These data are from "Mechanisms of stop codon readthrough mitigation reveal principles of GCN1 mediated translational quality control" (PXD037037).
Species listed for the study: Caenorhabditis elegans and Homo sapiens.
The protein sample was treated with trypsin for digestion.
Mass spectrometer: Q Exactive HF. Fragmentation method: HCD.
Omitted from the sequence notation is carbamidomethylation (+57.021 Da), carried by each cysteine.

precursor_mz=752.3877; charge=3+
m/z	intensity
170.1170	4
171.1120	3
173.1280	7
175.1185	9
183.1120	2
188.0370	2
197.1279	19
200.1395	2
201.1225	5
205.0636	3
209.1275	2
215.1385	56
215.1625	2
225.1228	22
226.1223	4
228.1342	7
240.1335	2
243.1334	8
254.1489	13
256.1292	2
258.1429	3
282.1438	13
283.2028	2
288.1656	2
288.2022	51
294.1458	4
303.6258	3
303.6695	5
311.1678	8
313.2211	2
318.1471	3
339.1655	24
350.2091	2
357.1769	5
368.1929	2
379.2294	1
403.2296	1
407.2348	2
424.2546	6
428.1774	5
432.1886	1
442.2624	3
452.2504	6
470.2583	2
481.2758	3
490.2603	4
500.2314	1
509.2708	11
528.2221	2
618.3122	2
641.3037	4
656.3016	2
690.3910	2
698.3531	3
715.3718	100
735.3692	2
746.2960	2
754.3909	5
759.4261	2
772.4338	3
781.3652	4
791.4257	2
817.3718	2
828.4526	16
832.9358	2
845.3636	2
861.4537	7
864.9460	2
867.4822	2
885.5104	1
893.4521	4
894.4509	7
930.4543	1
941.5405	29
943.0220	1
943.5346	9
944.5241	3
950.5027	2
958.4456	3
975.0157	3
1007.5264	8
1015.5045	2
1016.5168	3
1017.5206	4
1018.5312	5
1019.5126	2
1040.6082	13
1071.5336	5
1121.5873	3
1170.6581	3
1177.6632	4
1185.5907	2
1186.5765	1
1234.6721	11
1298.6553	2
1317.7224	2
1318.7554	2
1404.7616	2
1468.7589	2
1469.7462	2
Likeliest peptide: EIGGLGM[+15.9949]LSM[+15.9949]GHVLIPQSDLR (prob. 50%) / ELGGLGM[+15.9949]LSM[+15.9949]GHVLIPQSDLR (prob. 50%)
The I/L forms fit the peaks equally well.
Neutral mass: 2254.141 Da
What each peak is, assuming the first: IG internal = 171.1120, LS-CO internal = 173.1280, y1+ = 175.1185, LS-H2O internal = 183.1120, LS internal = 201.1225, GM[+15.9949] internal = 205.0636, a2+ = 215.1385, b2-H2O+ = 225.1228, IGG internal = 228.1342, b2+ = 243.1334, b3-H2O+ = 282.1438, y2+ = 288.2022, LGM[+15.9949] internal = 318.1471, b4-H2O+ = 339.1655, b4+ = 357.1769, y3+ = 403.2296, PQSD internal = 428.1774, a5+ = 442.2624, b5-H2O+ = 452.2504, b5+ = 470.2583, y4+ = 490.2603, b6-H2O+ = 509.2708, y5+ = 618.3122, b7-H2O+ = 656.3016, y6-NH3+ = 698.3531, y6+ = 715.3718, y14-CH4SO++ = 759.4261, y14++ = 791.4257, y7+ = 828.4526, y15-CH4SO++ = 832.9358, y16-CH4SO++ = 861.4537, y15++ = 864.9460, y16++ = 893.4521, y8+ = 941.5405, y9+ = 1040.6082, y10+ = 1177.6632, y12-CH4SO+ = 1317.7224, y13-CH4SO+ = 1404.7616, y13+ = 1468.7589